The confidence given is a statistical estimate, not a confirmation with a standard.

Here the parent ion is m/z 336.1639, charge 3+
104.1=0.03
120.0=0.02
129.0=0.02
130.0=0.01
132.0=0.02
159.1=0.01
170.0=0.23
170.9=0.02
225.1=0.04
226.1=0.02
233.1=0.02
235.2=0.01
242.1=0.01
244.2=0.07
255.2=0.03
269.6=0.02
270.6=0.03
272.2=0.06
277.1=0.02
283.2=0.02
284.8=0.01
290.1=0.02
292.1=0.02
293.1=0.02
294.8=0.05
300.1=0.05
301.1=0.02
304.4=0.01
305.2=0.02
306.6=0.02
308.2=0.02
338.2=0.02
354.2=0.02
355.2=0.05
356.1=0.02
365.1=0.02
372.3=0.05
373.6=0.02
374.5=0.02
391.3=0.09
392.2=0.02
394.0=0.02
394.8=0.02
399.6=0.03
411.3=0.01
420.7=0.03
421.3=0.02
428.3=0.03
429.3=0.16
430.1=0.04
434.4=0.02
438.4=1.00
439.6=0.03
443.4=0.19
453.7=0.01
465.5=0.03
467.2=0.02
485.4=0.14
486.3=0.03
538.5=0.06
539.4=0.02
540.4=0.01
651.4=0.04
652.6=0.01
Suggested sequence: MSHLFSRE
Estimated probability: 99%
Modifications: none; Calculated mass: 1005.4702 Da; Error: -0.3 ppm; Cleavages seen: 5 of 7; Observed mass: 1005.470 Da
Fragment ions:
438.4,y7(2+)
429.3,y7-H2O(2+)
391.3,y3
538.5,y4
651.4,y5
392.2,y3+i
394.8,y6(2+)
539.4,y4+i
652.6,y5+i

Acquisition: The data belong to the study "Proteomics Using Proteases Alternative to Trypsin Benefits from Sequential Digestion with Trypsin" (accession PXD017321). Taxon: Schizosaccharomyces pombe OY26. Fragmentation: CID; instrument: LTQ Orbitrap Elite. The fragment scans are low resolution (about ±0.5 m/z).